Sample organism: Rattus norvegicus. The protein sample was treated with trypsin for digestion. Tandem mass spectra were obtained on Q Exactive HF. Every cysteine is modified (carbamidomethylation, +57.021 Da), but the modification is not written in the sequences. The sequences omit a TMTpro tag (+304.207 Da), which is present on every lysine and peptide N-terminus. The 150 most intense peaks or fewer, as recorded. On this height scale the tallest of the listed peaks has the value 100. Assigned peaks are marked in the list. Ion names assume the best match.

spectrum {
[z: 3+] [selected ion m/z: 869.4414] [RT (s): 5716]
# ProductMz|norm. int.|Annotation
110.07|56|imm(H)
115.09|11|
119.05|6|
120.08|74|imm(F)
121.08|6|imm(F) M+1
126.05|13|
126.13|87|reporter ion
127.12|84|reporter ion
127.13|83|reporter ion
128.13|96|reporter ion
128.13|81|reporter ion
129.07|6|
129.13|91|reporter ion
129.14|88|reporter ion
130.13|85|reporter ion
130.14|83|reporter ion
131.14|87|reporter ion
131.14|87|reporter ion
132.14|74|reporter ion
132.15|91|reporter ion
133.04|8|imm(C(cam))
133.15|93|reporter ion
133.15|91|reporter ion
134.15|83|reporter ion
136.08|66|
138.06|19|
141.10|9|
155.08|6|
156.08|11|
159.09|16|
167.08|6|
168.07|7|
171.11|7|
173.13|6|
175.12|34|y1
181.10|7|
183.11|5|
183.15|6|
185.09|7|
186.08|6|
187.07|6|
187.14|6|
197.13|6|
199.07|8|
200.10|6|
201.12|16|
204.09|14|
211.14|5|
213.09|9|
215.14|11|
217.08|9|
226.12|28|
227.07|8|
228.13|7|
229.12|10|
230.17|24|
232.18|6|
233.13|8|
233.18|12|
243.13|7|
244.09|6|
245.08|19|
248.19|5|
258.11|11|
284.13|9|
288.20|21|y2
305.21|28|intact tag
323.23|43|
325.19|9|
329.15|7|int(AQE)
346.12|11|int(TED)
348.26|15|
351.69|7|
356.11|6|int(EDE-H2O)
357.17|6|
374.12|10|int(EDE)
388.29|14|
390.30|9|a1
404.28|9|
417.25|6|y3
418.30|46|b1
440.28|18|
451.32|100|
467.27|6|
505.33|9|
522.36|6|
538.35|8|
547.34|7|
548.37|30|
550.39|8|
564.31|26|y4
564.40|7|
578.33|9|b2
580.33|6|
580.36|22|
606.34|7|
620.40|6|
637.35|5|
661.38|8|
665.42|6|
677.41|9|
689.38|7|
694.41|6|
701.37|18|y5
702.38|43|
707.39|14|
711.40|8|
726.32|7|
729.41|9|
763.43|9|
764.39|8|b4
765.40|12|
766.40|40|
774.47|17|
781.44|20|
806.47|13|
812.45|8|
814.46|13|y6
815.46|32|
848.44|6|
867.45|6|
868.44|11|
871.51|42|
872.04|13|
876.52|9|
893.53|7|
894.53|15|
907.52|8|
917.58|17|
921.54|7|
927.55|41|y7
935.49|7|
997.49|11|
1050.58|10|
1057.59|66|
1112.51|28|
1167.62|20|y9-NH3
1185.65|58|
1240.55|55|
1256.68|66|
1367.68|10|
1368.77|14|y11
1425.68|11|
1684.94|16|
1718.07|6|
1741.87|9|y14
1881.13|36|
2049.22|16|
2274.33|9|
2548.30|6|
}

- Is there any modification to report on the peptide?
  None to report.

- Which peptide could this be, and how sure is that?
  LCGETEDELAQELIHFELR (near certain)

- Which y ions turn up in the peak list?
  y1, y2, y3, y4, y5, y6, y7, y11 and y14.

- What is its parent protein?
  Rho GTPase-activating protein 44 (Arhgap44, F1LQX4), residues 97 to 115 (shared; other genes: 1).